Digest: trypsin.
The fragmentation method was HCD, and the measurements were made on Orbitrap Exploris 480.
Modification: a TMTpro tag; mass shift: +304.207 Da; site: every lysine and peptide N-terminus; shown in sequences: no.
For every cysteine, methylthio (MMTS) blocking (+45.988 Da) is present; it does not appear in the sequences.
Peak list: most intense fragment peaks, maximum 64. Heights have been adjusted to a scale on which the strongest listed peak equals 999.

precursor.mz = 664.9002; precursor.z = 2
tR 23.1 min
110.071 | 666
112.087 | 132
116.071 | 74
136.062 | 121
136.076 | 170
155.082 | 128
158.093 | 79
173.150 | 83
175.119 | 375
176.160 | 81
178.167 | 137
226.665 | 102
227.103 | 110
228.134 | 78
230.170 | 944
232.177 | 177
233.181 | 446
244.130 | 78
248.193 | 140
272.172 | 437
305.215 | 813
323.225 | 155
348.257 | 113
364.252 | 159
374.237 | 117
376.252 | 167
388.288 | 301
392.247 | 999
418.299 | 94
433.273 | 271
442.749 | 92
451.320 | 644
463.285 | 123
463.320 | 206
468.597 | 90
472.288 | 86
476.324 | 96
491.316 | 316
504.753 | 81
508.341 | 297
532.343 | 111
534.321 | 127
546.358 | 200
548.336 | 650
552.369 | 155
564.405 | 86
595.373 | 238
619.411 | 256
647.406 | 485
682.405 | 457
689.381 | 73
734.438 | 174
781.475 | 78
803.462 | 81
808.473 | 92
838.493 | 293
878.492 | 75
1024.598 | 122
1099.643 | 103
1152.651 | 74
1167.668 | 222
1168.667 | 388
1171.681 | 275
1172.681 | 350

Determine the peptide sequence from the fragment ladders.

Precursor (2+) at m/z 664.9002: neutral mass 1327.786 Da.

The y series is read from the C-terminus and starts from water plus a proton (19.018):
y1 451.320: +432.302 = K(+304.21)
y2 508.341: +57.021 = G
y3 595.373: +87.032 = S
y4 682.405: +87.032 = S
y5 781.475: +99.070 = V
y6 838.493: +57.018 = G
From: last y ion; to: whole peptide (MH+); difference: 490.30 = a gap that may be W, or S + V, after taking off the terminal +304.21 (this step gives no order)

b series | from N-terminus | start H+ (1.007):
b1 392.247: +391.240 = S with the terminal +304.21
b2 491.316: +99.069 = V
b3 548.336: +57.020 = G
b4 647.406: +99.070 = V
b5 734.438: +87.032 = S
b7 878.492: +144.054 = a gap that may be G + S (this step gives no order)
Last b ion to MH+ minus water: 432.29 = K(+304.21)

The peptide matched here is SVGVSSGK; its mass is calculated as 1327.796 Da.

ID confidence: near certain
Peak assignments: 451.320 y(1) +K | 508.341 y(2) +G | 595.373 y(3) +S | 682.405 y(4) +S | 781.475 y(5) +V | 838.493 y(6) +G | 392.247 b(1) +S | 491.316 b(2) +V | 548.336 b(3) +G | 647.406 b(4) +V | 734.438 b(5) +S | 878.492 b(7) +SG | 803.462 b(6)-H2O | 364.252 a(1) | 463.320 a(2) | 619.411 a(4) | 244.130 internal GVS | 305.215 intact tag